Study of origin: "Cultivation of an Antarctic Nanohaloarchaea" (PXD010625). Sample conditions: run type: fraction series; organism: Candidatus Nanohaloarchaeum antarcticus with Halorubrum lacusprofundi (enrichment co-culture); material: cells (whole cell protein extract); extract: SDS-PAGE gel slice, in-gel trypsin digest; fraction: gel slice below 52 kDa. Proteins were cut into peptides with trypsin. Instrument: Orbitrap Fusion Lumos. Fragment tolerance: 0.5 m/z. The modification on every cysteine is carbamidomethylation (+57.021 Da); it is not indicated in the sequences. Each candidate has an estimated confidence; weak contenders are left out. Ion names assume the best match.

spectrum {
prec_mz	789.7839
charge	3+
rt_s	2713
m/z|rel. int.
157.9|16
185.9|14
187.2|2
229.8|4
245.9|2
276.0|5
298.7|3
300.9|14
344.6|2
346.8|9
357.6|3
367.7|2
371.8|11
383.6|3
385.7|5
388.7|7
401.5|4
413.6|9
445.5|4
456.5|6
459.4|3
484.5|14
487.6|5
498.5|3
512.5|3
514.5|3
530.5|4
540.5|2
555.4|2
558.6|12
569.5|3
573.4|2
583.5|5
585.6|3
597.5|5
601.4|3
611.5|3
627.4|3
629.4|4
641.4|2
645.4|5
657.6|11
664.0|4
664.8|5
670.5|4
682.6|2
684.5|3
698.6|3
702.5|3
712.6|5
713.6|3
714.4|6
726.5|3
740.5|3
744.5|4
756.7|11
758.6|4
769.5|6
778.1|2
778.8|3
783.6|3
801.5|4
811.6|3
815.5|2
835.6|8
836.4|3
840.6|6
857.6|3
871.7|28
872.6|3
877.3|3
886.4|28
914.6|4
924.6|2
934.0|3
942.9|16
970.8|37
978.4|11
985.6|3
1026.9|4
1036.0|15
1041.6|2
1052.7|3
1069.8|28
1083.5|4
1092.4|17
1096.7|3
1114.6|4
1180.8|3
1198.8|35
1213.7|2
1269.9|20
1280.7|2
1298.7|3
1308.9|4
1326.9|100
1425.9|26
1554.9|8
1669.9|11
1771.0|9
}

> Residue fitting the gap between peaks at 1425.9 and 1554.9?
The gap comes to 129.0. The residue that fits is glutamate (E), residue mass 129.0.

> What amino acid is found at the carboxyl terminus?
Lysine, i.e. K.

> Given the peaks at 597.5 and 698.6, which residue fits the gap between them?
The gap is 101.1, which matches threonine (T), residue mass 101.0.

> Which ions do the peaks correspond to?
1326.9: y13, 970.8: y9, 1198.8: y11, 1069.8: y10, 886.4: y17^2, 871.7: y8, 1425.9: y14, 1269.9: y12, 1092.4: y21^2, 942.9: y18^2, 1036.0: y20^2, 484.5: b5, 558.6: y5, 1669.9: y16, 756.7: y7, 657.6: y6, 978.4: y19^2, 1771.0: y17, 1554.9: y15, 835.6: y16^2, 597.5: b6, 487.6: y4, 1308.9: y13-18, 664.0: y13^2, 670.5: a7, 914.6: a9, 698.6: b7, 1180.8: y11-18, 872.6: y8+i, 1298.7: b13, 924.6: b9-18, 1041.6: b10, 540.5: y5-18, 778.1: y15^2, 1280.7: b13-18

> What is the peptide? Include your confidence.
* AILDALTDEVGAEVVDVVAVIKK - very high, 99%